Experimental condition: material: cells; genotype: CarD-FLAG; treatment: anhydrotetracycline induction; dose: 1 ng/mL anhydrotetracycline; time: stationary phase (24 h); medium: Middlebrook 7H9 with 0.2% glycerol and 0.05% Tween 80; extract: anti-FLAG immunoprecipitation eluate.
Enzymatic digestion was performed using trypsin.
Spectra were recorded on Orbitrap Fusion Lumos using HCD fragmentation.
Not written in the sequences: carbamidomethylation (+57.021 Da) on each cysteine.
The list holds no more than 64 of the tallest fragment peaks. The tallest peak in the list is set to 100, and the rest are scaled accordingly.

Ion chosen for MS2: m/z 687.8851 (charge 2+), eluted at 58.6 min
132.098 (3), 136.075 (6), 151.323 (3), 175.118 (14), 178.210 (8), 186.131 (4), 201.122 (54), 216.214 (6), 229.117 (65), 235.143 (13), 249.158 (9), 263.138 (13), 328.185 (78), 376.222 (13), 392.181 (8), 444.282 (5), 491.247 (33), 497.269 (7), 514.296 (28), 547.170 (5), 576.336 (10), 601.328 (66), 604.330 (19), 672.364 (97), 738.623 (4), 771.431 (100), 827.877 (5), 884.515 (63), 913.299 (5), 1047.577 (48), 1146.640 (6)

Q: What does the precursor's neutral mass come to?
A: Using (m/z − 1.00728) × 2, the mass is 1373.756 Da.

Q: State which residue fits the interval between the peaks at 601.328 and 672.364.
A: Taking the difference yields 71.036, in agreement with alanine (A), residue mass 71.037.

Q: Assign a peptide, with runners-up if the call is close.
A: DIVYLVASPLER
Confidence in the match: 99%

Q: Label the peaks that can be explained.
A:
175.118	y1
514.296	y4
601.328	y5
672.364	y6
771.431	y7
884.515	y8
1047.577	y9
1146.640	y10
229.117	b2
328.185	b3
491.247	b4
604.330	b5
497.269	y4-NH3
201.122	a2
576.336	a5
235.143	VY-CO internal
263.138	VY internal
376.222	IVY internal
136.075	immonium Y